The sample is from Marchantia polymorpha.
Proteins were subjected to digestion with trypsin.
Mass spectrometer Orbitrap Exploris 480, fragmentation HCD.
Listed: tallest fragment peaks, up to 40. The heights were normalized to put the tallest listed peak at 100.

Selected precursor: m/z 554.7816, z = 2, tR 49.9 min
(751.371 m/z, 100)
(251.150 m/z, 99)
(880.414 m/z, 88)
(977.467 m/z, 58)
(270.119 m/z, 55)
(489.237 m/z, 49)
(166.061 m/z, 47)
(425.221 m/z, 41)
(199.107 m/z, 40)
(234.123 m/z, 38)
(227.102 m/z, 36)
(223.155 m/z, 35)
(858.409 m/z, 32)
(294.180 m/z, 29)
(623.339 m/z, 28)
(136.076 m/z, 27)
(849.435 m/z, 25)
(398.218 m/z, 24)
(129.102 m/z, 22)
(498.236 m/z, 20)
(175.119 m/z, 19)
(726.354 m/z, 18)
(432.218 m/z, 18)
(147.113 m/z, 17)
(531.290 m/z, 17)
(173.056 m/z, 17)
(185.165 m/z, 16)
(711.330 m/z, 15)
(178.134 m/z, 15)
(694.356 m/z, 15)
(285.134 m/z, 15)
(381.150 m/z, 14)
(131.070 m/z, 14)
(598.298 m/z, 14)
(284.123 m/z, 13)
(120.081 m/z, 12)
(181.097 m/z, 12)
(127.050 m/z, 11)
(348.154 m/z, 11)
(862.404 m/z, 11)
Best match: LHFAELQHN (99%)
Intensity explained: 31% | Bonds covered: 5 of 8 | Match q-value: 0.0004 | Measured neutral mass: 1107.549 Da | Order not shown by the fragments: A4-E5, L6-Q7, H8-N9
Ions assigned:
Imm-F 120.08
a2 223.16
b2 251.15
y2 270.12
internal FAE 348.15
y3-NH3 381.15
b3 398.22
y8-H2O++ 489.24
y8++ 498.24
b5 598.30
y7 858.41